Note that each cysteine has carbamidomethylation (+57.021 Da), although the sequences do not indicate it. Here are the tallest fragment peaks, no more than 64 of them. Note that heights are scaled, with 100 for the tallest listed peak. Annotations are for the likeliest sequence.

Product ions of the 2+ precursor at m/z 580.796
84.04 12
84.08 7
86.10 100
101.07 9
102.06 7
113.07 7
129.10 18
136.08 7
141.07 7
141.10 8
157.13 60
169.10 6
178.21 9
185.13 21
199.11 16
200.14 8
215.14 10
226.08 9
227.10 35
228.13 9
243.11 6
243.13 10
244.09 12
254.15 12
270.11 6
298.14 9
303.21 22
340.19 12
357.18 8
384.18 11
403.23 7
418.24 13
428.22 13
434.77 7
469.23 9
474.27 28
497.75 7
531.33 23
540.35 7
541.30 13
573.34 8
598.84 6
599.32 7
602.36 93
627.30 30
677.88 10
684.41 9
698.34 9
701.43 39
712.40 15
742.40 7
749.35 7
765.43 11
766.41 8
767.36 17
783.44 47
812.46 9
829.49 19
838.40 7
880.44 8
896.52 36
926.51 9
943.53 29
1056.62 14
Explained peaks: nothing assigned
Leading candidate: no confident match

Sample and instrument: Species: Borreliella burgdorferi. Experimental condition: run type: fraction series; strain: B31-5A4; extract: total proteome, high pH reversed-phase fractionation; fraction: fraction 11.